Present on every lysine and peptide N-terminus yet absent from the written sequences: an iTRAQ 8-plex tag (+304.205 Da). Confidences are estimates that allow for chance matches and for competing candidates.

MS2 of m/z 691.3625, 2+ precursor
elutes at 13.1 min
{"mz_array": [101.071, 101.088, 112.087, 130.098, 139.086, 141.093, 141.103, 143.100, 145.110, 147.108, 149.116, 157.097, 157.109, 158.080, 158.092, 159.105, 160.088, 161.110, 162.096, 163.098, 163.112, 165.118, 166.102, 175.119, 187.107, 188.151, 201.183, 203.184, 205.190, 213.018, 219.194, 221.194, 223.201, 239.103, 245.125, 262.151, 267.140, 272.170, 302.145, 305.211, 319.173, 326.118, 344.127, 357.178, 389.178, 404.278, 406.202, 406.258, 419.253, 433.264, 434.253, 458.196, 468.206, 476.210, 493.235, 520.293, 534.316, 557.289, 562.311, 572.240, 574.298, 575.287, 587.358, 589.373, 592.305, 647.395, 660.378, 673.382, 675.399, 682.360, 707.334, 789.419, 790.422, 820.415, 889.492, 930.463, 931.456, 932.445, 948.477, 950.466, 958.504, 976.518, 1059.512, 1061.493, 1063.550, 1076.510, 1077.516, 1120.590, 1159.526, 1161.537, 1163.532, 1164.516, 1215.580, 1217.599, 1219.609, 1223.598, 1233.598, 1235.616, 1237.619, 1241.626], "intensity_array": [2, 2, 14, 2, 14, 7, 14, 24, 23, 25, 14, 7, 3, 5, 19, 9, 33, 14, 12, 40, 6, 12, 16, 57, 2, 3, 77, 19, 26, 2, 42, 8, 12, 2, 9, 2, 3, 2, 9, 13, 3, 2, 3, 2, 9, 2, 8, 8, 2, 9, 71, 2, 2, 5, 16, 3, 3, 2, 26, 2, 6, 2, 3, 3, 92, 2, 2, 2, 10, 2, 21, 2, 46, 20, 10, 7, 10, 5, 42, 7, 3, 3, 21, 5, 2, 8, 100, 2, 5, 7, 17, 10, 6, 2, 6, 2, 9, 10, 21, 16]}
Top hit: EQLDVSSGSR [0.99]
Chemical formula: C49[13C]7H96N17[15N]O22
Calculated monoisotopic mass: 1380.7152 Da
Error: -3.4 ppm
Explained intensity: 42%
Bond coverage: 9 of 9
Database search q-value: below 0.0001
Protein match: Sarcolemma associated protein b (A0A3Q1EWA1)
Organism: Acanthochromis polyacanthus
Measured neutral mass: 1380.710 Da
Stretches of unproven order: none
Matched peaks:
m/z 101.071: Imm-Q
m/z 112.087: Imm-R-NH3
m/z 157.109: y1-H2O
m/z 158.092: y1-NH3
m/z 175.119: y1
m/z 245.125: y2-NH3
m/z 262.151: y2
m/z 302.145: y3-NH3
m/z 305.211: intact tag
m/z 319.173: y3
m/z 357.178: int QLD
m/z 389.178: y4-NH3
m/z 406.202: y4
m/z 406.258: a1
m/z 434.253: b1
m/z 476.210: y5-NH3
m/z 493.235: y5
m/z 534.316: a2
m/z 562.311: b2
m/z 574.298: y6-H2O
m/z 575.287: y6-NH3
m/z 592.305: y6
m/z 647.395: a3
m/z 675.399: b3
m/z 682.360: precursor-H2O^2
m/z 707.334: y7
m/z 790.422: b4
m/z 820.415: y8
m/z 889.492: b5
m/z 930.463: y9-H2O
m/z 931.456: y9-NH3
m/z 948.477: y9
m/z 958.504: b6-H2O
m/z 976.518: b6
m/z 1063.550: b7
m/z 1120.590: b8

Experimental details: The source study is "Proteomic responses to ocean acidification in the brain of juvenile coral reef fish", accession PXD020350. The biological source of the sample is Acanthochromis polyacanthus. Sample conditions: material: whole brain; time: juvenile, 5 weeks old; extract: protein, tryptic peptides, SCX fractionated; mixed channels: control and elevated CO2 (short-term, long-term, inter-generational) for sensitive and tolerant parental phenotypes. The enzyme used for digestion was trypsin. Instrument for these spectra: Q Exactive HF.